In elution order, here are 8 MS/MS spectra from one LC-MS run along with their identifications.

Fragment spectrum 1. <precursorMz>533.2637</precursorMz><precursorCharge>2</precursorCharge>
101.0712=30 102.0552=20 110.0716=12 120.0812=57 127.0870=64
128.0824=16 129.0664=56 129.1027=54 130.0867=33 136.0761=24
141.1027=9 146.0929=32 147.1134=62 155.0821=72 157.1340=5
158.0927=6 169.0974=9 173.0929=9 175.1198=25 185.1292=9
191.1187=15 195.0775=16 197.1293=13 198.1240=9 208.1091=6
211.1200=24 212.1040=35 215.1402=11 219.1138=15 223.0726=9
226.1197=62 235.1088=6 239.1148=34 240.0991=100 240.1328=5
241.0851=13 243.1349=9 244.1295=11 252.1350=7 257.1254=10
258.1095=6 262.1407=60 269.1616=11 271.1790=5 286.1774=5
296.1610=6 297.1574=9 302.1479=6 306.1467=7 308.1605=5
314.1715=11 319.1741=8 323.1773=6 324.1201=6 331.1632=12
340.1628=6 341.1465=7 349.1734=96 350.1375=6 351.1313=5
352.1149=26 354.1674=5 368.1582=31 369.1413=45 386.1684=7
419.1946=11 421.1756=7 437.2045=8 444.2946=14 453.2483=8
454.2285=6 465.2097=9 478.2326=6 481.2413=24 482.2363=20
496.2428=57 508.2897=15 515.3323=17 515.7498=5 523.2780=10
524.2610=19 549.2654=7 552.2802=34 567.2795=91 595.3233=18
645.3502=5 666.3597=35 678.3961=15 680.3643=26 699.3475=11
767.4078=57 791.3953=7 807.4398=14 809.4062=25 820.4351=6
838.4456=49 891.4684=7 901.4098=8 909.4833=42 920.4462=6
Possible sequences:
1. QQEIAFSDK, 99%
Calculated monoisotopic mass: 1064.5138 Da
Fragment annotation:
101.0712 → a1
102.0552 → E immonium
120.0812 → F immonium
129.1027 → y1-18
130.0867 → y1-17
147.1134 → y1
157.1340 → int. IA-28
185.1292 → int. IA
191.1187 → int. AF-28
215.1402 → int. EI-28
219.1138 → int. AF
235.1088 → int. FS
239.1148 → b2-18
240.0991 → b2-17
243.1349 → int. EI
244.1295 → y2-18
257.1254 → b2
258.1095 → int. QE
262.1407 → y2
296.1610 → int. EIA-18
306.1467 → int. AFS
314.1715 → int. EIA
331.1632 → y3-18
349.1734 → y3
350.1375 → int. FSD
368.1582 → b3-18
369.1413 → b3-17
386.1684 → b3
421.1756 → int. AFSD
478.2326 → y4-18
481.2413 → b4-18
496.2428 → y4
524.2610 → p-18^2+
549.2654 → y5-18
552.2802 → b5-18
567.2795 → y5
680.3643 → y6
699.3475 → b6-18
791.3953 → y7-18
809.4062 → y7
901.4098 → b8-18
920.4462 → y8-17

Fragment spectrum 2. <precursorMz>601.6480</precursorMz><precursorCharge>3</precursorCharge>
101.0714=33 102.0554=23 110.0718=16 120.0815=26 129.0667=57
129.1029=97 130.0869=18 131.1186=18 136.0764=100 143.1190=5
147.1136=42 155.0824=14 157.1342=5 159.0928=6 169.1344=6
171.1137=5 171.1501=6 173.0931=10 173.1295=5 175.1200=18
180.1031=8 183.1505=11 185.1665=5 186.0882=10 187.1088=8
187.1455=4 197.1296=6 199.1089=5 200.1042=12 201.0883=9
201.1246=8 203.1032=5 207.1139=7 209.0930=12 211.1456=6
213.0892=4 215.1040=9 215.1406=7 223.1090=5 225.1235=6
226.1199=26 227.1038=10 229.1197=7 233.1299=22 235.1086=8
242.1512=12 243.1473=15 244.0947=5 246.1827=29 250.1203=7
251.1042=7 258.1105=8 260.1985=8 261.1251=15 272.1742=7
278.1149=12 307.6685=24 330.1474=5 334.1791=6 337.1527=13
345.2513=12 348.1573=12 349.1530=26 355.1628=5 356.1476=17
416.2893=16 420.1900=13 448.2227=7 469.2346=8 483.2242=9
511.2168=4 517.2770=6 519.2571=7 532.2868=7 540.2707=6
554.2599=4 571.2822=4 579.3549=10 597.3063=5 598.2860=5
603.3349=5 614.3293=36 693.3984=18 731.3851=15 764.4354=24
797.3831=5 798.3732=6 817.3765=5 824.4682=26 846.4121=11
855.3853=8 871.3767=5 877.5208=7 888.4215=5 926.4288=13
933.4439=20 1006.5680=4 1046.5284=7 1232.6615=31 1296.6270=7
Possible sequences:
1. AGAENKPEELANYAVVK, 99%
Calculated monoisotopic mass: 1801.9210 Da
Fragment annotation:
101.0714 → a2
102.0554 → E immonium
129.0667 → b2
129.1029 → y1-18
130.0869 → y1-17
136.0764 → Y immonium
147.1136 → y1
173.1295 → y3^2+
200.1042 → b3
246.1827 → y2
258.1105 → int. GAE
334.1791 → int. YAV
345.2513 → y3
349.1530 → int. ANY
356.1476 → int. PEE
416.2893 → y4
420.1900 → int. ANYA
448.2227 → int. NYAV
469.2346 → int. PEEL
540.2707 → int. PEELA
554.2599 → b6-17
571.2822 → b6
579.3549 → y5
693.3984 → y6
764.4354 → y7
797.3831 → b8
877.5208 → y8
926.4288 → b9
1006.5680 → y9
1232.6615 → y11

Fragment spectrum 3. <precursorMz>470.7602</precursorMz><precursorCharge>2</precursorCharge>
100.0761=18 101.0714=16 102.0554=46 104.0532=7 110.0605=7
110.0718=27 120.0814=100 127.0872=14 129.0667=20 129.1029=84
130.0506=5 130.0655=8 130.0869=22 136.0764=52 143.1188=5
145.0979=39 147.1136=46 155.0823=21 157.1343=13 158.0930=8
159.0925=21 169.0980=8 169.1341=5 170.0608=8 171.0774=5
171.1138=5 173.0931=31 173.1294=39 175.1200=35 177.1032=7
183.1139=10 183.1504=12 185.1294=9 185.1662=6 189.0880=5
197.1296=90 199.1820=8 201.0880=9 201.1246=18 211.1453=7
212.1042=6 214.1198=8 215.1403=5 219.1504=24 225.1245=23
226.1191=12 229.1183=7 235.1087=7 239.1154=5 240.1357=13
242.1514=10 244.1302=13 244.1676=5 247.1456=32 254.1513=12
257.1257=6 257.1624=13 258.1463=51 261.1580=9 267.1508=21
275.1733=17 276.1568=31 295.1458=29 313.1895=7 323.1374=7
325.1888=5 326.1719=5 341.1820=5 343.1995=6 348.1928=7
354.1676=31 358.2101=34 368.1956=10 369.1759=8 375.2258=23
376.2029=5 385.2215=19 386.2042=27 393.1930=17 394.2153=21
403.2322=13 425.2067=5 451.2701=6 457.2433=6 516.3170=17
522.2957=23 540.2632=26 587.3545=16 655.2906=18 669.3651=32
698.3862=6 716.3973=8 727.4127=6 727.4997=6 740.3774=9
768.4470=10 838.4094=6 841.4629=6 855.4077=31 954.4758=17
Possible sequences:
1. (pyro)-QIEALQQK, 99%
Calculated monoisotopic mass: 939.5025 Da
Fragment annotation:
101.0714 → Q immonium
102.0554 → E immonium
129.1029 → y1-18
130.0869 → y1-17
147.1136 → y1
197.1296 → a2
225.1245 → b2
257.1624 → y2-18
258.1463 → y2-17
275.1733 → y2
313.1895 → int. ALQ
326.1719 → a3
354.1676 → b3
385.2215 → y3-18
386.2042 → y3-17
403.2322 → y3
425.2067 → b4
516.3170 → y4
587.3545 → y5
698.3862 → y6-18
716.3973 → y6

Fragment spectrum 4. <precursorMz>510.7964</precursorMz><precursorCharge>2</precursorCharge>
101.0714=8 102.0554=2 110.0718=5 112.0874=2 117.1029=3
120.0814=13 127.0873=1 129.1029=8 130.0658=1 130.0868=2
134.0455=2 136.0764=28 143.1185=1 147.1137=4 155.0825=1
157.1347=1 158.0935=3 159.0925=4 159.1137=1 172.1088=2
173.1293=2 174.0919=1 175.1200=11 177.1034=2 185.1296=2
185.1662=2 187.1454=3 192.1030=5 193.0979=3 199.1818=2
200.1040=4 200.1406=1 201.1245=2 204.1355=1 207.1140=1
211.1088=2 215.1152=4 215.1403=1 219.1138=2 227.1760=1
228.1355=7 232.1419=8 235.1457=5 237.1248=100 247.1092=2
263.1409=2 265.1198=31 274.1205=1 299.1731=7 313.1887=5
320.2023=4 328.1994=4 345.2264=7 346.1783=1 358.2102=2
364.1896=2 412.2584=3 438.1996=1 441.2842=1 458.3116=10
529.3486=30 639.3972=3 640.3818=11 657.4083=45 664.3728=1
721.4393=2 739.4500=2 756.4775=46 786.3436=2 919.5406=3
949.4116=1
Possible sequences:
1. TYVQALIGR, 99%
Calculated monoisotopic mass: 1019.5764 Da
Fragment annotation:
101.0714 → Q immonium
112.0874 → R-17 immonium
136.0764 → Y immonium
157.1347 → int. AL-28
158.0935 → y1-17
172.1088 → int. QA-28
175.1200 → y1
185.1296 → int. AL
199.1818 → int. LI-28
200.1040 → int. QA
200.1406 → int. VQ-28
215.1152 → y2-17
227.1760 → int. LI
228.1355 → int. VQ
232.1419 → y2
235.1457 → int. YV-28
237.1248 → a2
247.1092 → b2-18
263.1409 → int. YV
265.1198 → b2
299.1731 → int. VQA
313.1887 → int. QAL
328.1994 → y3-17
345.2264 → y3
346.1783 → b3-18
364.1896 → b3
412.2584 → int. VQAL
441.2842 → y4-17
458.3116 → y4
529.3486 → y5
640.3818 → y6-17
657.4083 → y6
739.4500 → y7-17
756.4775 → y7
919.5406 → y8

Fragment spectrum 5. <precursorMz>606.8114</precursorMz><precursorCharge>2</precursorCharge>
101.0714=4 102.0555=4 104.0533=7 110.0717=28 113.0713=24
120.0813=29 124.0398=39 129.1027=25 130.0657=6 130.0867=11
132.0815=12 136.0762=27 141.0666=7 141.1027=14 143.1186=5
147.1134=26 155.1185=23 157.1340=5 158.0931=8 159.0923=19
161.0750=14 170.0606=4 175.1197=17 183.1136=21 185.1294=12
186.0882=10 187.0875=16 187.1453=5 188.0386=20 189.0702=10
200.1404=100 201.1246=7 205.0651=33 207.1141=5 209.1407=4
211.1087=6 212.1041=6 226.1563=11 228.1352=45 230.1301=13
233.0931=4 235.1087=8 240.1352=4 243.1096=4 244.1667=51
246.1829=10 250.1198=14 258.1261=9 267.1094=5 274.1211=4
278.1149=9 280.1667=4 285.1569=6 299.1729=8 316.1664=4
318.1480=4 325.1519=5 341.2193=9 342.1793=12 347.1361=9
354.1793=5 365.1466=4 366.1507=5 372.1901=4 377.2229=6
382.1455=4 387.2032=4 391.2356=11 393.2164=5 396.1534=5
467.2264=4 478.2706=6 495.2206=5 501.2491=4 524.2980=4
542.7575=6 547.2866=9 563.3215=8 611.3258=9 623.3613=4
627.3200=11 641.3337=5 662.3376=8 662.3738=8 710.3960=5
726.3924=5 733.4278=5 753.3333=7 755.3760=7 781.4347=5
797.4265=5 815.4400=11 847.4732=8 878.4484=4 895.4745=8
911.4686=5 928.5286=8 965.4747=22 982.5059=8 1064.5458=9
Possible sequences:
1. GM(ox)INAVSFMVK, 90%
Calculated monoisotopic mass: 1211.6043 Da
Fragment annotation:
104.0533 → M immonium
120.0813 → F immonium
129.1027 → y1-18
130.0867 → y1-17
141.0666 → b2-64
147.1134 → y1
205.0651 → b2
246.1829 → y2
318.1480 → b3
377.2229 → y3
524.2980 → y4
611.3258 → y5
710.3960 → y6
781.4347 → y7
878.4484 → y8-17
895.4745 → y8

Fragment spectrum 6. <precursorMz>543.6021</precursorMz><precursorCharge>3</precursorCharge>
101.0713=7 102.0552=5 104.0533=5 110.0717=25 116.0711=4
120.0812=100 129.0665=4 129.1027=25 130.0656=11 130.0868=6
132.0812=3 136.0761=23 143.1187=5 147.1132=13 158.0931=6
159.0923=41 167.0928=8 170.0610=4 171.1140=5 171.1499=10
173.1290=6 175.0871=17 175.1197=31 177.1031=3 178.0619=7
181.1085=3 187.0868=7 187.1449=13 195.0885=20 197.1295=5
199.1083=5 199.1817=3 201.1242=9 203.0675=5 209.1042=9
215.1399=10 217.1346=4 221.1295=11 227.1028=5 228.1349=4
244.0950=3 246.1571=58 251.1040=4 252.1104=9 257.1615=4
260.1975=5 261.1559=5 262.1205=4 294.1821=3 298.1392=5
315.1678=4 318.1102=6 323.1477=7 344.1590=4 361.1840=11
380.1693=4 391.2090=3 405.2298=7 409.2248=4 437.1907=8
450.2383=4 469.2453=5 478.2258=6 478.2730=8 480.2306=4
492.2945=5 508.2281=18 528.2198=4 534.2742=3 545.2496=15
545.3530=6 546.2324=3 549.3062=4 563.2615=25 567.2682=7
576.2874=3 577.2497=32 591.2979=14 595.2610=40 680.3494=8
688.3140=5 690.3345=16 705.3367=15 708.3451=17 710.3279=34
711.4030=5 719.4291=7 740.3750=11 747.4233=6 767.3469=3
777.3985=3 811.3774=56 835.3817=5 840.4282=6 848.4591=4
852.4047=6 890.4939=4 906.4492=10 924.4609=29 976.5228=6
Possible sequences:
1. KADYIWFNGEMVR, 99%
Calculated monoisotopic mass: 1627.7817 Da
Fragment annotation:
102.0552 → E immonium
104.0533 → M immonium
120.0812 → F immonium
136.0761 → Y immonium
158.0931 → y1-17
159.0923 → W immonium
175.1197 → y1
257.1615 → y2-17
298.1392 → b3-17
315.1678 → b3
405.2298 → y3
450.2383 → a4
478.2258 → b4
534.2742 → y4
576.2874 → y9^2+
591.2979 → y5
688.3140 → y6-17
705.3367 → y6
777.3985 → b6
835.3817 → y7-17
852.4047 → y7
906.4492 → b7-18
924.4609 → b7

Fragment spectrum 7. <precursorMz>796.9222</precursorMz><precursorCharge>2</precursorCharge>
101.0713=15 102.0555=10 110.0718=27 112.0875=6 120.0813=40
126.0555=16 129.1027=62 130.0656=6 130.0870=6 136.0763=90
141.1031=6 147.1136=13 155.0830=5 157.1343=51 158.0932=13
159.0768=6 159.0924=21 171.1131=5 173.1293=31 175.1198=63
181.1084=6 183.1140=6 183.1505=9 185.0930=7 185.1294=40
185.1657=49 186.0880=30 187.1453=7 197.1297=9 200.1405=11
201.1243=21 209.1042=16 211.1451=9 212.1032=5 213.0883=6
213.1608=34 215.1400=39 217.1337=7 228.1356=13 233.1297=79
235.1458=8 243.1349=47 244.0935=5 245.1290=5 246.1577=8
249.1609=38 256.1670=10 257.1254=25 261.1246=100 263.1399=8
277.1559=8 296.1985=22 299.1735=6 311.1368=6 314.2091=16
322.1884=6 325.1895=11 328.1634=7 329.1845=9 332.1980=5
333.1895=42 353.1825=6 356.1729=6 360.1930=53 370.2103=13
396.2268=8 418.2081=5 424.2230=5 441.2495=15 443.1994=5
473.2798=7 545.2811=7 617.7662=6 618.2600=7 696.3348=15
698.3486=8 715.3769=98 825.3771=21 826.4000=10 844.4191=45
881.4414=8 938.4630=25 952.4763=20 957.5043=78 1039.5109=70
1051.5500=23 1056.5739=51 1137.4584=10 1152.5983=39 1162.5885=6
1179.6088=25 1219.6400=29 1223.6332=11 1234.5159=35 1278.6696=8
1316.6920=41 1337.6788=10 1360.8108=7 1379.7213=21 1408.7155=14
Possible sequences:
1. AIANAITLEFTDGTR, 99%
Calculated monoisotopic mass: 1591.8206 Da
Fragment annotation:
102.0555 → E immonium
112.0875 → R-17 immonium
120.0813 → F immonium
157.1343 → a2
158.0932 → y1-17
175.1198 → y1
185.1294 → b2
256.1670 → b3
257.1254 → int. ANA
299.1735 → int. IAN
333.1895 → y3
353.1825 → b4-17
370.2103 → b4
424.2230 → b5-17
441.2495 → b5
696.3348 → y6
825.3771 → y7
938.4630 → y8
1039.5109 → y9
1152.5983 → y10
1223.6332 → y11
1337.6788 → y12
1408.7155 → y13

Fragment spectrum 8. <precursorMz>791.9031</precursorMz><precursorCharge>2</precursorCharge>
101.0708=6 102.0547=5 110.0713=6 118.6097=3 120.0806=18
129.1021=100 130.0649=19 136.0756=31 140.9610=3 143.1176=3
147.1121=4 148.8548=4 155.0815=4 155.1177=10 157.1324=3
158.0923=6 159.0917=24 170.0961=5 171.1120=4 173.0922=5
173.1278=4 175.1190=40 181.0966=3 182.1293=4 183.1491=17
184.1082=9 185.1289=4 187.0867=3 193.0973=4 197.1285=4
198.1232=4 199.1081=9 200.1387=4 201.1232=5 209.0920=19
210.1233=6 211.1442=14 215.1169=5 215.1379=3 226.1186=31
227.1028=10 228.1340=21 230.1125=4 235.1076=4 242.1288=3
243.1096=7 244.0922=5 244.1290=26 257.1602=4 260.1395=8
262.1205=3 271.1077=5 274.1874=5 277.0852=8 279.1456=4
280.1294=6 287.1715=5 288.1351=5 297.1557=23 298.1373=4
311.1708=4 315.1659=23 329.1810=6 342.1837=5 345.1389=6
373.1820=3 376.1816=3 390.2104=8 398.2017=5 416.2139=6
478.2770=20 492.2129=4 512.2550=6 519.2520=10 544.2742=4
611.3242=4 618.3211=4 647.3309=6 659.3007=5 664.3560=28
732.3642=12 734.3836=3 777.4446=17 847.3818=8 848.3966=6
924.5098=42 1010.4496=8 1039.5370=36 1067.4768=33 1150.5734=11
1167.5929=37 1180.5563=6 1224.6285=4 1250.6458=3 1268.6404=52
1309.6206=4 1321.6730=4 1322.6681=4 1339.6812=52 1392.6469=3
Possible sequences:
1. DKATQDFLWGFVR, 99%
Calculated monoisotopic mass: 1581.7940 Da
Fragment annotation:
101.0708 → Q immonium
120.0806 → F immonium
155.0815 → int. AT-18
158.0923 → y1-17
159.0917 → W immonium
173.0922 → int. AT
175.1190 → y1
200.1387 → int. KA
226.1186 → b2-18
227.1028 → b2-17
230.1125 → int. TQ
244.0922 → int. QD
244.1290 → b2
257.1602 → y2-17
274.1874 → y2
287.1715 → a3
297.1557 → b3-18
298.1373 → b3-17
315.1659 → b3
345.1389 → int. TQD
398.2017 → b4-18
416.2139 → b4
478.2770 → y4
544.2742 → b5
647.3309 → y5-17
659.3007 → b6
664.3560 → y5
734.3836 → y12^2+
777.4446 → y6
924.5098 → y7
1039.5370 → y8
1150.5734 → y9-17
1167.5929 → y9
1268.6404 → y10
1309.6206 → b11
1321.6730 → y11-18
1322.6681 → y11-18 M+1
1339.6812 → y11
Probable co-eluting peptide: WTPIM(ox)STVMEIGYDNVESQR (3+, m/z 791.36): b2 288.1351, y3 390.2104, y4 519.2520, y5 618.3211, y6 732.3642, y8 1010.4496, y9 1067.4768, y10 1180.5563

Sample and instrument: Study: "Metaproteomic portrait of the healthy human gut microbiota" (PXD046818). Fecal samples from existing datasets; LC-MS/MS data-dependent label-free acquisition on Orbitrap instruments, no subcellular or offline peptide fractionation; preparation per original studies. Recorded for this sample: organism: human gut metagenome; material: feces; clinical group: healthy. Proteolysis was carried out with trypsin. Peptides were fragmented with HCD and the spectra were recorded on orbitrap.